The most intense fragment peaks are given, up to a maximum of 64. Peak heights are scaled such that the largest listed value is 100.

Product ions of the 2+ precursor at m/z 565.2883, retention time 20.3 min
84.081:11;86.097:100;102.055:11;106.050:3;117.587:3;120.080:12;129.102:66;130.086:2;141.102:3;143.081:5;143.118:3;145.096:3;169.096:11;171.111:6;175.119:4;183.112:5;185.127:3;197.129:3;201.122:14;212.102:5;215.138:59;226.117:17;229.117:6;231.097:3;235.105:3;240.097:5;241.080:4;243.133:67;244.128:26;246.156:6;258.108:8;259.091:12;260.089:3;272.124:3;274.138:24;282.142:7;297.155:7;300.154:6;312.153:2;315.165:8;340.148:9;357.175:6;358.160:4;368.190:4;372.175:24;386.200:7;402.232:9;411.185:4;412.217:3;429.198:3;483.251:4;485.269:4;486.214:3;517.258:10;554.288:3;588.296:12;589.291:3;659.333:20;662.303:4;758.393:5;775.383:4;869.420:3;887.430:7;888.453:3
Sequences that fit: {"IEEVAADKPAS": "99%"}
Mods: none; Chemical formula: C48H80N12O19; Precursor mass error: -3.7 ppm; Intensity explained: 73%; Backbone bonds with an ion: 8 of 10; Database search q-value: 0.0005; Precursor neutral mass: 1128.562 Da; Residues whose order the peaks leave open: I1-E2, P9-A10
Peaks accounted for: y1 at 106.050, y3 at 274.138, y4 at 402.232, y5 at 517.258, y6 at 588.296, y7 at 659.333, y8 at 758.393, y9 at 887.430, b2 at 243.133, b3 at 372.175, y9-H2O at 869.420, a2 at 215.138, internal-PA-CO at 141.102, internal-AA at 143.081, internal-VA-CO at 143.118, internal-PA at 169.096, internal-VA at 171.111, internal-EV-CO at 201.122, internal-EV at 229.117, internal-EE-CO at 231.097, internal-EE-H2O at 241.080, internal-DK at 244.128, internal-AAD at 258.108, internal-EE at 259.091, internal-EVA-H2O at 282.142, internal-EVA at 300.154, internal-ADK at 315.165, internal-EEV-H2O at 340.148, internal-VAAD at 357.175, internal-EEV at 358.160, internal-AADK at 386.200, internal-ADKP at 412.217, internal-EEVA at 429.198, imm K-NH3 at 84.081, imm L/I at 86.097, imm E at 102.055

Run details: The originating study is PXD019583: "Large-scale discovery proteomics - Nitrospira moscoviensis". The specimen is from Nitrospira moscoviensis. Enzyme used for proteolysis: trypsin. Spectra from Q Exactive.